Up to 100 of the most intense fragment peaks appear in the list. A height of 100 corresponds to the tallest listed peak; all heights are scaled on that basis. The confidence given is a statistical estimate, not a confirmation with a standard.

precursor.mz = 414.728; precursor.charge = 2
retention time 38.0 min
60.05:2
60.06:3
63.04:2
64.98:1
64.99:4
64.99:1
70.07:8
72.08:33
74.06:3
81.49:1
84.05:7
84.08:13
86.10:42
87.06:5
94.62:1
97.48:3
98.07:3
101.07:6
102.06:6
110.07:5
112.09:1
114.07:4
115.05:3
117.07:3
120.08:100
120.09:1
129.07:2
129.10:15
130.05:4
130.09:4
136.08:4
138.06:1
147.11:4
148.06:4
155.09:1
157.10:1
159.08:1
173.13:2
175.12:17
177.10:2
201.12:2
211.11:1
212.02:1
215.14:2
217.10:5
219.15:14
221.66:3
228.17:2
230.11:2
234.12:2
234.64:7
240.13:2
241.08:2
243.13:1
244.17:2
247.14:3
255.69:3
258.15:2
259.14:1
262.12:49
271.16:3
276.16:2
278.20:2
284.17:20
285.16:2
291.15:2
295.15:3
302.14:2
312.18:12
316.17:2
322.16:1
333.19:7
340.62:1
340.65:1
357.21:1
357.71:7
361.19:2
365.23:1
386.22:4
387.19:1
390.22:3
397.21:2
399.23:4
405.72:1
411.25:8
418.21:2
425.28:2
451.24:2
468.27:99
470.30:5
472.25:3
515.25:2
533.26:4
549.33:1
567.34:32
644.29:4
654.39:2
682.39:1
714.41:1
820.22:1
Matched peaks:
120.08 → imm F
468.27 → y4
262.12 → b3
72.08 → imm V
567.34 → y5
284.17 → y5++
175.12 → y1
129.10 → internal VG-CO
219.15 → internal FV-CO
312.18 → y2
411.25 → y3
333.19 → a4
357.71 → y6++
234.64 → y4++
110.07 → imm H
87.06 → a2
386.22 → y7++
247.14 → internal FV
295.15 → y2-NH3
115.05 → b2
390.22 → a5
451.24 → y4-NH3
418.21 → b5
234.12 → a3
361.19 → b4
157.10 → internal VG
714.41 → y6
112.09 → imm R-NH3
405.72 → parent-H2O++
Peptide call: GGFVGVHR
Chance of being right: 99%
Modifications: none; Molecular formula: C37H57N13O9; Precursor neutral mass: 827.441 Da; Stretches of unproven order: none

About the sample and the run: Proteolytic enzyme: trypsin. Which instrument and fragmentation? Q Exactive and HCD.